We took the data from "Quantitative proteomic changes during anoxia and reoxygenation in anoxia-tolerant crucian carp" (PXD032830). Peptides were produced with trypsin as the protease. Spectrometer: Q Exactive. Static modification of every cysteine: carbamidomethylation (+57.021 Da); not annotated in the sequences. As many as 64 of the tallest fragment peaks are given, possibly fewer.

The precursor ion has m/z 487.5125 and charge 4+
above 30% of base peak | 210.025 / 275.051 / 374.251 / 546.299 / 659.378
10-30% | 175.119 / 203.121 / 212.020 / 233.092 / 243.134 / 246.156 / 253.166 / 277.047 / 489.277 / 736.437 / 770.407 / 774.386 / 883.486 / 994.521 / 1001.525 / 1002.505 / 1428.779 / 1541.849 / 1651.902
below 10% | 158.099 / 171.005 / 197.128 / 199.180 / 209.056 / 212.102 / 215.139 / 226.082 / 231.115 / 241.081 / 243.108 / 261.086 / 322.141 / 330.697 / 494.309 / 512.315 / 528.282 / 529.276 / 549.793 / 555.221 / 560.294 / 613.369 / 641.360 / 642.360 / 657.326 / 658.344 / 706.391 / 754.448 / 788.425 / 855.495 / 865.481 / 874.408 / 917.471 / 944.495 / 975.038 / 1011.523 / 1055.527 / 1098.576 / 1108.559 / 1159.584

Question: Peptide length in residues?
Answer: It contains 16 residues.

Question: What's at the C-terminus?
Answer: R = arginine.

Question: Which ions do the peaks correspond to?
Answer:
m/z 175.12: y1 +R
m/z 246.16: y2 +A
m/z 374.25: y3 +K
m/z 489.28: y4 +D
m/z 546.30: y5 +G
m/z 659.38: y6 +L
m/z 788.43: y7 +E
m/z 917.47: y8 +E
m/z 1159.58: y10 +IE
m/z 1428.78: y12 +LR
m/z 1541.85: y13 +L
m/z 529.28: y5-17
m/z 642.36: y6-17
m/z 770.41: y7-18
m/z 1651.90: y14-18
m/z 883.49: y15-18^2
m/z 261.09: b2-17
m/z 215.14: IE-28 internal
m/z 243.11: NQ internal
m/z 243.13: IE internal
m/z 512.32: LRIE internal

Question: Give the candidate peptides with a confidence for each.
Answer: YNQLLRIEEELGDKAR 99%